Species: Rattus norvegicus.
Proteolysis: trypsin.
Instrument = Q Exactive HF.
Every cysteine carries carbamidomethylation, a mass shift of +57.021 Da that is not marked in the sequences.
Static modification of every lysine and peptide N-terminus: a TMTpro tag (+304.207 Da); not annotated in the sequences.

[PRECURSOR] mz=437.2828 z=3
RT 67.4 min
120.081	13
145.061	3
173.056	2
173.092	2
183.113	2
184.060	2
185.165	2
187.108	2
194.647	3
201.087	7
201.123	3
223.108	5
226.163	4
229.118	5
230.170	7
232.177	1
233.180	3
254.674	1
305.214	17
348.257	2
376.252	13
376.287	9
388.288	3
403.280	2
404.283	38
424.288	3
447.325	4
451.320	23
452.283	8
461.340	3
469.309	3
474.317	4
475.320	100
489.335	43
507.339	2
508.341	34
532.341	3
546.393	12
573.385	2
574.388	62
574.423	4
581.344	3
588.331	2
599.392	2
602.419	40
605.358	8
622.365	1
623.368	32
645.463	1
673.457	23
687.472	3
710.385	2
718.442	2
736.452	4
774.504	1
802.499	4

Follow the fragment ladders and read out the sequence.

The precursor ion (m/z 437.2828, charge 3+) has a neutral mass of 1308.827 Da.

Take water plus a proton (19.018) as the start and read the y series from the C-terminus:
y1 451.320: +432.302 = K(+304.21)
y2 508.341: +57.021 = G
y3 623.368: +115.027 = D
y4 736.452: +113.084 = L/I
From the last y ion to the intact peptide (MH+): 573.38 = possibly L/I + R, after taking off the terminal +304.21

b ladder as read from the N-terminus, with a proton (1.007) as the base:
b1 404.283: +403.276 = V with the terminal +304.21
b2 475.320: +71.037 = A
b3 574.388: +99.068 = V
b4 687.472: +113.084 = L/I
b5 802.499: +115.027 = D
How far from the last b ion to MH+ minus water? 489.32 = possibly G + K(+304.21)

The peptide assignment is VAVLDGK, for which the calculated mass is 1308.826 Da. These steps cannot tell L from I.

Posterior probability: 99%
Identified fragments: internal-DG-CO (145.061) | internal-DG (173.056) | internal-LD-CO (201.123) | y1²⁺ (226.163) | internal-LD (229.118) | y2²⁺ (254.674) | cleaved tag (305.214) | a1 (376.287) | b1 (404.283) | a2 (447.325) | y1 (451.320) | b2 (475.320) | y2 (508.341) | a3 (546.393) | b3 (574.388) | y3-H2O (605.358) | y3 (623.368) | b4 (687.472) | y4-H2O (718.442) | y4 (736.452) | a5 (774.504) | b5 (802.499)